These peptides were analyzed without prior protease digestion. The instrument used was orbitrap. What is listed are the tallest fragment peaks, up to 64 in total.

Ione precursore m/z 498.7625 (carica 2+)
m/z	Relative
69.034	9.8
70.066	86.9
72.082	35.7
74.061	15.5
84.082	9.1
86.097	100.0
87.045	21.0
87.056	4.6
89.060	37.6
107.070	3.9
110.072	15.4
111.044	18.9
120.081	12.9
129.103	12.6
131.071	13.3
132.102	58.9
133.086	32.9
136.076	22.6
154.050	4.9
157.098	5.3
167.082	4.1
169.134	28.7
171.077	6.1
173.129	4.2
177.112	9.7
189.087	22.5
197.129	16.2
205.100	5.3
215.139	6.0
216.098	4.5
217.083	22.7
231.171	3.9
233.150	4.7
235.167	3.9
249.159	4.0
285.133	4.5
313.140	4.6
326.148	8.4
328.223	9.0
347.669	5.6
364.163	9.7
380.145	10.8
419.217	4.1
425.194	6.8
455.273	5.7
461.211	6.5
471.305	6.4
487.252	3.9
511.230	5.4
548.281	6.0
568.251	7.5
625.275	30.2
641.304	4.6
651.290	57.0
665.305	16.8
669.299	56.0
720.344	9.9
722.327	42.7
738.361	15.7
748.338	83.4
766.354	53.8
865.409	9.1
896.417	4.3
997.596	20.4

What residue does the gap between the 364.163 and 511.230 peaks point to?
Difference 147.067, in line with phenylalanine (F) (residue mass 147.068).

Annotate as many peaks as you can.
70.066 P immonium; 72.082 V immonium; 74.061 T immonium; 86.097 L/I immonium; 110.072 H immonium; 120.081 F immonium; 132.102 y1+; 169.134 PV-CO internal; 197.129 PV internal; 231.171 y2+; 285.133 HF internal; 326.148 b6-H2O++; 328.223 y3+; 364.163 b3+; 511.230 b4+; 568.251 b5+; 641.304 a6+; 651.290 b6-H2O+; 669.299 b6+; 738.361 a7+; 748.338 b7-H2O+; 766.354 b7+

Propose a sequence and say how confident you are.
PEHFGTPVI (almost certain, 99%)

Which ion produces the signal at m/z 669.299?
Peak at m/z 669.299, assigned b6+: the first 6 residues (PEHFGT), charge 1+.